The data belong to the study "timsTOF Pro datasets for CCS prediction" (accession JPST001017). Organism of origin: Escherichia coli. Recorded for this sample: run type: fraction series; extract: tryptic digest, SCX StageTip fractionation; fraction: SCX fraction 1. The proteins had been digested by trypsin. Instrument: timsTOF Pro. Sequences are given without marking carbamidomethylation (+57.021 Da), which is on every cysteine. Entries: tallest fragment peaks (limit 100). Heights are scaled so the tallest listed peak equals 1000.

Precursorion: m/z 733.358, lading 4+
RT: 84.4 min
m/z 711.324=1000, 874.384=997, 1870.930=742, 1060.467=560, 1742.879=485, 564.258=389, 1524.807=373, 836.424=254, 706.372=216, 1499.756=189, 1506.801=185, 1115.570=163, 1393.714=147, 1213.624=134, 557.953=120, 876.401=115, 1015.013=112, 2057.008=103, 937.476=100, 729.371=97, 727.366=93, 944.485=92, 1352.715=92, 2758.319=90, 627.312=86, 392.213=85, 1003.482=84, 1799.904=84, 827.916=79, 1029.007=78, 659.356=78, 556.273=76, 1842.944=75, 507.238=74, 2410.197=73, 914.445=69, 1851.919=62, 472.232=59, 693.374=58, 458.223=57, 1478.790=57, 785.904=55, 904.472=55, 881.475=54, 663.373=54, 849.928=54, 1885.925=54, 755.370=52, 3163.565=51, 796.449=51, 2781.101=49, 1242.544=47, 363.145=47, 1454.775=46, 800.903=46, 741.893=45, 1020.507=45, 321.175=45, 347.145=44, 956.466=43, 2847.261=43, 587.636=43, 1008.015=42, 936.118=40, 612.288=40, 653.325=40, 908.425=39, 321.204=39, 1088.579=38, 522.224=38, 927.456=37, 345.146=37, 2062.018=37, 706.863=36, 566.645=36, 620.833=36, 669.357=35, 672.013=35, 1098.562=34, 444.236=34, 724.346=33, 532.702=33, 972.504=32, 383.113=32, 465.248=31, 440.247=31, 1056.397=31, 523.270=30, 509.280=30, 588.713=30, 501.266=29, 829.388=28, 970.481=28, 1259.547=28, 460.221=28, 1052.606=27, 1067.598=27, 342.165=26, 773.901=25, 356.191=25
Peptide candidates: {"ATGDIATVHHLPPTLM[Oxidation]AQWYFGDASSK": "secure"}
Modifications: oxidation on M16
Chemical formula: C132H196N34O40S
Monoisotopic mass: 2929.4069 Da
Matched intensity: 66%
Protein match: Outer membrane protein W (ompW, P0A915)
Protein positions: 90-116
Organism: Escherichia coli
Observed mass: 2929.403 Da
Fragment annotation: 321.175 (y3) | 392.213 (y4) | 507.238 (y5) | 564.258 (y6) | 711.324 (y7) | 874.384 (y8) | 1060.467 (y9) | 1259.547 (y11) | 2758.319 (y25) | 458.223 (b5) | 729.371 (b8) | 1003.482 (b10) | 1213.624 (b12) | 706.372 (b14++) | 1524.807 (b15) | 836.424 (b16++) | 557.953 (b16+++) | 1742.879 (b17) | 1870.930 (b18) | 2057.008 (b19) | 1029.007 (b19++) | 522.224 (y9-NH3++) | 1242.544 (y11-NH3) | 612.288 (b7-H2O) | 1098.562 (b11-H2O) | 1393.714 (b14-H2O) | 1506.801 (b15-H2O) | 927.456 (b18-NH3++) | 1020.507 (b19-NH3++) | 1842.944 (a18) | 460.221 (int(LM[Oxidation]AQ)) | 556.273 (int(PPTLM[Oxidation])) | 627.312 (int(PPTLM[Oxidation]A))